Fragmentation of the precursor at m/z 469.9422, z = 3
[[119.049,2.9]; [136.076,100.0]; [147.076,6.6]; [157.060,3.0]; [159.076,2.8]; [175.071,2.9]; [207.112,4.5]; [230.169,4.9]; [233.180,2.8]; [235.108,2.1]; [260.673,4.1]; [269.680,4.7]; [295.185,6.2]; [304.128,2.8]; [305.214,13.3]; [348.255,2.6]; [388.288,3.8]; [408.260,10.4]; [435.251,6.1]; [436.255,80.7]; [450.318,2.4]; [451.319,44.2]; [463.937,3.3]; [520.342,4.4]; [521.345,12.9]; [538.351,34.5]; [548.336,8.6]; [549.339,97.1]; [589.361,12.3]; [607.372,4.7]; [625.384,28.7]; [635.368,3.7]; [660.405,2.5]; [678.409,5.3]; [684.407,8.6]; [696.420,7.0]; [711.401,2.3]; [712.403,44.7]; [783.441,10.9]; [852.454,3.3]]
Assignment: (tmtpro)-MIYASSK(tmtpro)
How sure: 99%
Other contenders: none in contention
Modified residues: a TMTpro tag on the N-terminus and a TMTpro tag on K7
Explained intensity: 89%
Cleavages seen: 6 of 6
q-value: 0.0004
Observed mass: 1406.805 Da
Order taken from the database: none
Fragment assignments: y1 (451.32); y2 (538.35); y2++ (269.68); y3 (625.38); y4 (696.42); b1 (436.26); b2 (549.34); b3 (712.40); b4 (783.44); y2-H2O (520.34); y2-H2O++ (260.67); y3-H2O (607.37); y4-H2O (678.41); b5-H2O (852.45); a1 (408.26); a2 (521.35); a3 (684.41); precursor-H2O+++ (463.94); internal-SS-CO (147.08); internal-SS-H2O (157.06); internal-AS (159.08); internal-SS (175.07); internal-YA-CO (207.11); internal-YA (235.11); Y immonium (136.08); intact tag (305.21)

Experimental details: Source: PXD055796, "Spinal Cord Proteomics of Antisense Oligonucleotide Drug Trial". The sample comes from Homo sapiens. The sample: run type: fraction series; material: spinal cord tissue; extract: high-pH reversed-phase peptide fraction; fraction: 23. Enzyme: trypsin. Spectra were recorded on Orbitrap Astral using HCD fragmentation.